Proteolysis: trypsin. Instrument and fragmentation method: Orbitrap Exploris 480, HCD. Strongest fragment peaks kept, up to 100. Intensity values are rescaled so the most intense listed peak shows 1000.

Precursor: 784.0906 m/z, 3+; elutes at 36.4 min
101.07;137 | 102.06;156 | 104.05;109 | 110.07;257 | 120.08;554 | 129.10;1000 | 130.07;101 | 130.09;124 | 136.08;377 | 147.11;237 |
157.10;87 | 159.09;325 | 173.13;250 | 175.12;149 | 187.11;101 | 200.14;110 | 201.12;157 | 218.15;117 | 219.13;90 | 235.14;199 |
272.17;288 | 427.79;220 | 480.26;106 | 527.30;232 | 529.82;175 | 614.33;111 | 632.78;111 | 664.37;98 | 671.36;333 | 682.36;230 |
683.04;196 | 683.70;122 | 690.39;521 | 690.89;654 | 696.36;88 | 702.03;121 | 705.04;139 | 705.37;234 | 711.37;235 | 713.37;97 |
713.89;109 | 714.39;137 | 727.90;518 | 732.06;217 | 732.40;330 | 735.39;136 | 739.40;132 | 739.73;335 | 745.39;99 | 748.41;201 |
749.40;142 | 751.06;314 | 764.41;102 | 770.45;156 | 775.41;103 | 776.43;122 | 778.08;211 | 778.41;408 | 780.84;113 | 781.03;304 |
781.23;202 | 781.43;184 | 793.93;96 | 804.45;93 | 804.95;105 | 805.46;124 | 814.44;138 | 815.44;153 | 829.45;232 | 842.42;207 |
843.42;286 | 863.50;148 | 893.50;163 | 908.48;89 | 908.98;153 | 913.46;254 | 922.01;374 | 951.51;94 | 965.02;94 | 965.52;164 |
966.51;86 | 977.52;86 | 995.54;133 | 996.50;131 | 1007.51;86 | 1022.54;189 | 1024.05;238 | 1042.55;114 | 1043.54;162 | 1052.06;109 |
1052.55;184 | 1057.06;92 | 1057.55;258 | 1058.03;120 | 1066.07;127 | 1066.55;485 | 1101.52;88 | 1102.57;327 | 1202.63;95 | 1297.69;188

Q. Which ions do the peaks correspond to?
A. 147.11 (y1 +K), 218.15 (y2 +A), 529.82 (y10(2+)), 793.93 (y15(2+)), 829.45 (y16(2+) +A), 893.50 (y17(2+) +K), 922.01 (y18(2+) +G), 995.54 (y19(2+) +F), 1024.05 (y20(2+) +G), 683.04 (y20(3+)), 732.06 (y21(3+) +F), 157.10 (b2 +VG), 764.41 (b8), 1102.57 (b22(2+)), 130.09 (y1-NH3), 200.14 (y2-H2O), 201.12 (y2-NH3), 727.90 (y14-H2O(2+)), 1022.54 (b20-H2O(2+)), 129.10 (a2), 778.08 (parent-H2O(3+)), 778.41 (parent-NH3(3+)), 102.06 (immonium E), 120.08 (immonium F), 732.40 (y21(3+) isotope)

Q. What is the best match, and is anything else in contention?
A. VGFGFGKANEVADAIRKATEAAK
ID confidence: 99%